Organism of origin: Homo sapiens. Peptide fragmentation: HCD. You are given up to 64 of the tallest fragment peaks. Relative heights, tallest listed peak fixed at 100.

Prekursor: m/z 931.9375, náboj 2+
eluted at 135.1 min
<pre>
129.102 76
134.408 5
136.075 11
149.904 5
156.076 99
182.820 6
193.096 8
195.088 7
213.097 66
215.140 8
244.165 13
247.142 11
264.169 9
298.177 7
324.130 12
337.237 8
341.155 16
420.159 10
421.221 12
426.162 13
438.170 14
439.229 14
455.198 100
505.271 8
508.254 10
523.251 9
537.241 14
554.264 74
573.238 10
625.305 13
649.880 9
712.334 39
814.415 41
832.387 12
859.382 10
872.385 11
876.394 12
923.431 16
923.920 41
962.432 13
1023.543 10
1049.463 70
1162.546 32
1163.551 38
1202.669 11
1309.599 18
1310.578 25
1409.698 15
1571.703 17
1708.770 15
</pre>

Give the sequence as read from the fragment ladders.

In neutral form, the 2+ precursor at m/z 931.9375 has a mass of 1861.860 Da.

y ladder from the C-terminus, baseline water + proton = 19.018:
y1 156.076: +137.058 = H
y2 213.097: +57.021 = G
y3 341.155: +128.058 = Q
y4 455.198: +114.043 = N
y6 625.305: +170.107 = a gap consistent with A + V, or G + L/I
y7 712.334: +87.029 = S
y9 962.432: +250.098 = a gap consistent with S + Y
y10 1049.463: +87.031 = S
y11 1162.546: +113.083 = L/I
y ion 1571.703: +409.157 = an unread stretch
Last y ion to MH+: 291.16 = a gap consistent with K + Y

The b-ion series, read from the N-terminus, with a start of 1.007 (one proton):
b ion 439.229: +438.222 = an unread stretch
b ion 554.264: +115.035 = D
b ion 814.415: +260.151 = a gap consistent with F + L/I
b ion 1309.599: +495.184 = an unread stretch

The complement of y 1571.703 lies 147.06 from b 439.229: F
The complement of y 1162.546 lies 147.06 from b 554.264: F
The complement of y 625.305 lies 71.03 from b 1309.599: A
The complement of y 455.198 lies 99.08 from b 1309.599: V

The steps fix <gap 291.16>FDFLS<gap 250.098>SAVNQGH, where a mass stands for residues that they leave open. Each L may be isoleucine.

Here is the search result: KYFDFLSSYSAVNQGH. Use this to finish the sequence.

- KY: calculated 291.158, observed 291.16
- SY: calculated 250.095, observed 250.098
Calculated mass 1861.864 Da; observed 1861.860 Da.

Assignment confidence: 99%
Peak annotations:
mz,ion
156.076,y1
213.097,y2
341.155,y3
455.198,y4
625.305,y6
712.334,y7
962.432,y9
1049.463,y10
1162.546,y11
1571.703,y14
439.229,b3
554.264,b4
814.415,b6
1309.599,b11
195.088,y2-H2O
324.130,y3-NH3
438.170,y4-NH3
859.382,y15-NH3²⁺
421.221,b3-H2O
264.169,a2
923.431,precursor-NH3²⁺
426.162,internal YFD
523.251,internal FDFL
136.075,imm(Y)
1163.551,y11 iso1